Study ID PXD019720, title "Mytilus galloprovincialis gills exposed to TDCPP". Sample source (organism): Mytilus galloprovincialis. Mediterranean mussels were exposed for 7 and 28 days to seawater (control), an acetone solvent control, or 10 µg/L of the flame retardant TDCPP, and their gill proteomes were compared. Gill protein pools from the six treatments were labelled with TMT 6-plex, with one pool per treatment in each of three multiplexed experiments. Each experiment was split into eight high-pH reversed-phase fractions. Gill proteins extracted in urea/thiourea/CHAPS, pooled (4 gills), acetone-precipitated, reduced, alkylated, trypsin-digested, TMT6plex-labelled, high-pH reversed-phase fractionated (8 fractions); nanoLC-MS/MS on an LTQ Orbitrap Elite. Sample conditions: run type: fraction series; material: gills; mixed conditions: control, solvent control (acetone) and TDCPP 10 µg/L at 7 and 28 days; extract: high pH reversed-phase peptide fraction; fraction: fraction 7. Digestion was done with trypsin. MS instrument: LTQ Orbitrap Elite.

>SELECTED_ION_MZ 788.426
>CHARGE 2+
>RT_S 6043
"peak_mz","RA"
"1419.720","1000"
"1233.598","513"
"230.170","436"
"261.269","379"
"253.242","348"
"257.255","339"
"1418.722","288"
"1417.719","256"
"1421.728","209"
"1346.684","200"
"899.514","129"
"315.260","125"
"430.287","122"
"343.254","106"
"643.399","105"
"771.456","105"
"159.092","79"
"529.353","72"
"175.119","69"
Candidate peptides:
1. [+229.1629]-ISVNQQWTAGSR - 99%
Modifications: a TMT 6/10/11-plex tag on the N-terminus | Elemental formula: C65[13C]4H111N20[15N]O21 | Calculated mass: 1574.8368 Da | Matched intensity: 38% | Bond coverage: 7 of 11 | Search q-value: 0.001 | From protein: Uncharacterized protein (MGAL_10B071818, A0A8B6D982) | Organism: Mytilus galloprovincialis | Measured neutral mass: 1574.837 Da | Residues the ladder does not order: W7-S11
Interpreted peaks: 159.092: W immonium; 175.119: y1; 230.170: cleaved tag; 315.260: a1; 343.254: b1; 430.287: b2; 529.353: b3; 643.399: b4; 771.456: b5; 899.514: b6; 1233.598: y11